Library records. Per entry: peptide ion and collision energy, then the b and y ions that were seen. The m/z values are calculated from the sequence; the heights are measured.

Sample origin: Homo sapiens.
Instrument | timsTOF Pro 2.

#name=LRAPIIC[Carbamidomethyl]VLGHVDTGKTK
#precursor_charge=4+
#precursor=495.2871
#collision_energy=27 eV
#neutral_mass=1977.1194
m/z,I,Ion
248.160,0.15,y2
276.187,0.10,b5 2+
332.729,0.14,b6 2+
341.230,0.11,b3
433.277,0.10,y4
438.282,0.13,b4
443.243,0.15,y8 2+
462.278,0.22,b8 2+
471.754,0.20,y9 2+
528.296,0.48,y10 2+
534.325,0.25,y5
551.366,1.00,b5
577.830,0.20,y11 2+
615.861,0.13,b11 2+
649.352,0.11,y6
657.845,0.70,y12 2+
664.450,0.40,b6
714.387,0.15,y13 2+
748.420,0.18,y7
824.481,0.13,b7
885.479,0.09,y8
942.500,0.14,y9
1055.584,0.14,y10
1154.653,0.14,y11

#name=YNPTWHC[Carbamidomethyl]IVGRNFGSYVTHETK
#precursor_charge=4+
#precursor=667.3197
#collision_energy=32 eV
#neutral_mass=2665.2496
m/z,I,Ion
278.114,0.45,b2
308.158,0.55,y5 2+
375.166,0.56,b3
377.203,0.45,y3
400.180,1.00,b6 2+
511.251,0.44,y9 2+
514.262,0.42,y4
615.310,1.00,y5
714.378,0.52,y6
748.368,0.69,y13 2+
797.902,0.94,y14 2+
799.352,0.16,b6
854.444,0.75,y15 2+
895.415,0.34,b15 2+
934.460,0.72,y16 2+
1002.989,0.55,y17 2+
1096.029,0.35,y18 2+
1146.553,0.79,y19 2+

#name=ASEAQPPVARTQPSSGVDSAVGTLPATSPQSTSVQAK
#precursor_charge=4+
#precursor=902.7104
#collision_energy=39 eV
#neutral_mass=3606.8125
m/z,I,Ion
288.119,0.29,b3
359.156,0.83,b4
473.254,0.74,y9 2+
487.215,0.70,b5
516.770,0.62,y10 2+
567.293,0.92,y11 2+
584.267,0.55,b6
618.820,0.72,b12 2+
651.338,0.82,y13 2+
707.880,0.92,y14 2+
720.389,0.28,y7
780.389,0.79,b8
832.424,0.50,b17 2+
836.449,0.41,y17 2+
848.447,0.42,y8
889.937,0.64,b18 2+
933.453,0.44,b19 2+
945.500,0.30,y9
968.972,0.41,b20 2+
1018.506,0.60,b21 2+
1032.532,0.28,y10
1094.558,0.38,y23 2+
1097.540,0.72,b23 2+
1133.580,0.57,y11
1154.082,1.00,b24 2+
1204.617,0.45,y12
1236.633,0.61,b12
1301.670,0.66,y13
1671.891,0.59,y17

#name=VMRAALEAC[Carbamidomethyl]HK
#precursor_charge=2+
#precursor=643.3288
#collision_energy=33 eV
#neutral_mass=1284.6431
m/z,I,Ion
515.240,0.83,y4
642.376,0.72,b6
771.418,0.74,b7
842.455,0.83,b8
899.440,0.36,y8
1002.486,1.00,b9

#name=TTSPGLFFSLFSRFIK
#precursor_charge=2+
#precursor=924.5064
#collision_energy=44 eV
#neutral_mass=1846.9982
m/z,I,Ion
260.197,0.79,y2
290.135,1.00,b3
387.187,0.15,b4
557.293,0.92,b6
563.366,0.64,y4
650.398,0.57,y5
704.361,0.90,b7
797.467,0.52,y6
851.430,0.45,b8
910.551,0.53,y7
997.583,0.38,y8
1144.651,0.07,y9
1291.720,0.38,y10
1441.747,0.41,b13
1558.878,0.63,y13
1588.816,0.52,b14
1645.910,0.46,y14

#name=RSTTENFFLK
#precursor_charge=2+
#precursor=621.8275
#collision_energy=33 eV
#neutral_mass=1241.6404
m/z,I,Ion
554.334,0.62,y4
575.278,0.85,b5
689.321,1.00,b6
836.390,0.63,b7
898.467,0.47,y7
983.458,0.93,b8
1096.542,0.53,b9

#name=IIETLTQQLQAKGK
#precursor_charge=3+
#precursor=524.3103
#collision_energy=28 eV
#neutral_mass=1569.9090
m/z,I,Ion
356.218,0.64,b3
386.737,0.69,y7 2+
403.266,0.36,y4
501.291,0.84,y9 2+
531.325,0.14,y5
557.833,0.71,y10 2+
644.409,0.44,y6
672.878,0.81,y12 2+
729.420,0.71,y13 2+
772.468,0.56,y7
900.526,0.38,y8
1001.574,0.26,y9
1215.706,1.00,y11

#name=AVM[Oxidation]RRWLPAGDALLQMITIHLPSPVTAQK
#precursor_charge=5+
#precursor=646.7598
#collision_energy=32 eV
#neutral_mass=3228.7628
m/z,I,Ion
346.208,0.47,y3
414.235,0.78,y8 2+
447.256,0.12,y4
539.306,0.78,y10 2+
549.305,0.42,b9 2+
635.330,0.50,b11 2+
643.377,0.42,y6
646.372,0.30,y12 2+
670.848,0.53,b12 2+
702.914,0.57,y13 2+
727.390,1.00,b13 2+
730.409,0.35,y7
768.434,0.65,y14 2+
783.932,0.51,b14 2+
827.462,0.65,y8
832.464,0.63,y15 2+
847.962,0.51,b15 2+
889.006,0.28,y16 2+
913.482,0.26,b16 2+
940.546,0.15,y9
1077.090,0.39,b19 2+
1077.605,0.32,y10
1145.619,0.31,b20 2+
1190.689,0.19,y11
1291.737,0.33,y12

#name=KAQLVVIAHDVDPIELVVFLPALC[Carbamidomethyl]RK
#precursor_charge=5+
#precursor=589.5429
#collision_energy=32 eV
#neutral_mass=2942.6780
m/z,I,Ion
324.187,0.28,y5 2+
372.713,0.28,y6 2+
441.282,0.32,b4
463.245,0.21,y3
480.803,0.18,b9 2+
502.789,0.16,y8 2+
538.317,0.40,b10 2+
540.350,0.19,b5
552.323,0.18,y9 2+
576.329,0.30,y4
587.851,0.28,b11 2+
601.858,0.28,y10 2+
639.419,0.28,b6
645.364,0.91,b12 2+
647.366,0.14,y5
658.400,0.27,y11 2+
693.891,0.56,b13 2+
722.921,0.33,y12 2+
744.419,1.00,y6
750.433,0.25,b14 2+
752.503,0.18,b7
814.954,0.34,b15 2+
823.540,0.14,b8
857.503,0.13,y7
871.496,0.17,b16 2+
960.599,0.18,b9
1004.571,0.26,y8
1075.626,0.13,b10
1103.639,0.23,y9
1174.694,0.22,b11
1202.708,0.16,y10
1289.721,0.20,b12